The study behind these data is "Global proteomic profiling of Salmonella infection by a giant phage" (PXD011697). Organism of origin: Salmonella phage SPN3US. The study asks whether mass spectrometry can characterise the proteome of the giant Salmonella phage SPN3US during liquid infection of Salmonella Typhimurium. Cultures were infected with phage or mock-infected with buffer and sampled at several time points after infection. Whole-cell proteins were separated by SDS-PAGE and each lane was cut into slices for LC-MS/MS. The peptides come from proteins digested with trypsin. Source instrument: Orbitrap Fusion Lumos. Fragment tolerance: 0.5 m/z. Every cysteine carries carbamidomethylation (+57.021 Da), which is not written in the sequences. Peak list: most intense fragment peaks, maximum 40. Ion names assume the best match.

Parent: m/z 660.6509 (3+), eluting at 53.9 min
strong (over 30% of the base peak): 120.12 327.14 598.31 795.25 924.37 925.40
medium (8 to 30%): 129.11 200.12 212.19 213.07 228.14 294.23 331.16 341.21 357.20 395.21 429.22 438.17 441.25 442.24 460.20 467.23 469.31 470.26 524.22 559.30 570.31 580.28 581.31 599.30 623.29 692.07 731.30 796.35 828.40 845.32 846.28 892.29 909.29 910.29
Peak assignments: {"294.23": "y2", "395.21": "y3", "524.22": "y4", "623.29": "y5", "795.25": "y7", "909.29": "y8", "692.07": "y12^2", "469.31": "b4", "598.31": "b5", "924.37": "b8", "129.11": "y1-H2O", "580.28": "b5-H2O", "581.31": "b5-NH3", "441.25": "a4", "570.31": "a5", "120.12": "immonium F", "470.26": "b4+i", "599.30": "b5+i", "796.35": "y7+i", "910.29": "y8+i"}
Peptide matches:
- KLNIEPNDFNGDVETM(ox)K	0.99
PTMs: oxidation on M16
Mass error: +0.1 ppm
Bonds covered: 9 of 16
Species: Salmonella phage
Precursor neutral mass: 1978.931 Da